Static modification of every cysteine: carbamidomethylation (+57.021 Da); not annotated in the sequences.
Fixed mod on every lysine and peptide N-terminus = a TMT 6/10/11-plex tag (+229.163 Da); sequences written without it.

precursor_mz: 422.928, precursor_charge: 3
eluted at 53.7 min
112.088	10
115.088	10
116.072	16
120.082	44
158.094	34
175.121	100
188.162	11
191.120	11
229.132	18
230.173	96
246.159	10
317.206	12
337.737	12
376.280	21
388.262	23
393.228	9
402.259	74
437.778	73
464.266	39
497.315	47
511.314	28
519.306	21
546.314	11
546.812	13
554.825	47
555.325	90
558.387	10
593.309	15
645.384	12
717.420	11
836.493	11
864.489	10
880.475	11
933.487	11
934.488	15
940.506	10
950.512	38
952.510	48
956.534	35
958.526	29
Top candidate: SKEAFAR
Assignment confidence: secure, 99%
Formula: C51[13C]8H97N13[15N]2O15
Theoretical neutral mass: 1265.7498 Da
Intensity explained: 50%
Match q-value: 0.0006
Species: Desulfitobacterium hafniense
Precursor neutral mass: 1265.762 Da
Peak identities:
y1+: 175.121
y2+: 246.159
y3+: 393.228
y4+: 464.266
y5+: 593.309
b1+: 317.206
b2++: 337.737
b3++: 402.259
b4++: 437.778
b5++: 511.314
y1-NH3+: 158.094
y2-NH3+: 229.132
Imm-R-NH3: 112.088
Imm-F: 120.082
whole tag: 230.173

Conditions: organism=Desulfitobacterium hafniense DCB-2. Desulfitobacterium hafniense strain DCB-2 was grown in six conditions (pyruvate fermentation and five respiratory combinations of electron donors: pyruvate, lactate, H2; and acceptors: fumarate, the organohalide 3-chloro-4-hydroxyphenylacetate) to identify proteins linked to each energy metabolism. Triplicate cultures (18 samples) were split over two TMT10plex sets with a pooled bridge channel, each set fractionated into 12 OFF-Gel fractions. Recorded for this sample: strain: DCB-2; material: cells; extract: OFF-Gel peptide fraction; fraction: 12. The digesting enzyme was trypsin. Fragmentation was carried out by HCD, with Orbitrap Fusion Lumos as the instrument.